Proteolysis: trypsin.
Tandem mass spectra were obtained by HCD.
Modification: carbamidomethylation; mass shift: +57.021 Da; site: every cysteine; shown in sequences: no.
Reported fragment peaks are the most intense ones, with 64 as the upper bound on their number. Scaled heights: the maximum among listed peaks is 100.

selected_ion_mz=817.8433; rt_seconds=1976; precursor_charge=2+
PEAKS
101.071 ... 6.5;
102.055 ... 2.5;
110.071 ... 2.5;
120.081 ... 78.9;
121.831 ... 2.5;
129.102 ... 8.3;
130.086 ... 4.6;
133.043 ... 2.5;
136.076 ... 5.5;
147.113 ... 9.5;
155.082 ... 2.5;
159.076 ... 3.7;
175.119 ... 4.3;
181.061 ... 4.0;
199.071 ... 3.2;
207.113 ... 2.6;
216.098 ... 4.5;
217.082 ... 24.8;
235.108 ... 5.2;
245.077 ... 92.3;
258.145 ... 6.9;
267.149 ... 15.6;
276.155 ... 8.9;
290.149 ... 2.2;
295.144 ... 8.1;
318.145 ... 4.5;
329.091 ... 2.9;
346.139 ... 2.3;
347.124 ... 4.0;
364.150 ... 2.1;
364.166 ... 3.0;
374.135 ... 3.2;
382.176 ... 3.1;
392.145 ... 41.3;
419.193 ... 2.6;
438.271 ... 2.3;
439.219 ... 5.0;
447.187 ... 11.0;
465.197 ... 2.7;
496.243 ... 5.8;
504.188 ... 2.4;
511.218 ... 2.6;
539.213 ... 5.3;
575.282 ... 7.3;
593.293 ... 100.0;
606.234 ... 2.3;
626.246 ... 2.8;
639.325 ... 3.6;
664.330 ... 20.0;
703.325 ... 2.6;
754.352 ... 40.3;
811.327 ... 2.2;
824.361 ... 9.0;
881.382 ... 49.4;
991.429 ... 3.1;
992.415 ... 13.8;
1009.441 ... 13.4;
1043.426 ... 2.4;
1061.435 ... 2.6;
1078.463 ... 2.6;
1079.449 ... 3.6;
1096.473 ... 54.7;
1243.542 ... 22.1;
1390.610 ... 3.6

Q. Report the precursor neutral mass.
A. Applying (m/z − 1.00728) × 2 yields 1633.672 Da.

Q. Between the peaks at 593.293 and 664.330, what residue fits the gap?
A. That is a gap of 71.037, so it matches alanine (A) (residue mass 71.037).

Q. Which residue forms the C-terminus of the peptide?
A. It is lysine (K).

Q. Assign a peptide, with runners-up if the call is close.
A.
  DEFFSQGCAPGYEK [99%]

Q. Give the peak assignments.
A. y1 (147.11), y2 (276.16), y3 (439.22), y4 (496.24), y5 (593.29), y6 (664.33), y7 (824.36), y8 (881.38), y9 (1009.44), y10 (1096.47), y11 (1243.54), y12 (1390.61), b2 (245.08), b3 (392.15), b4 (539.21), b5 (626.25), b7 (811.33), y1-H2O (129.10), y1-NH3 (130.09), y2-H2O (258.15), y5-H2O (575.28), y9-H2O (991.43), y9-NH3 (992.42), y10-H2O (1078.46), y10-NH3 (1079.45), b3-H2O (374.14), a2 (217.08), a3 (364.15), a4 (511.22), internal-PG (155.08), internal-FS-CO (207.11), internal-SQ (216.10), internal-FS (235.11), internal-FF-CO (267.15), internal-FF (295.14), internal-PGY (318.15), internal-FFS-H2O (364.17), internal-FFS (382.18), internal-PGYE (447.19), imm Q (101.07), imm E (102.06), imm F (120.08), imm C(cam) (133.04), imm Y (136.08)

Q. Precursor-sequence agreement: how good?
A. The mass error is +0.1 ppm, as the calculated m/z is 817.8432.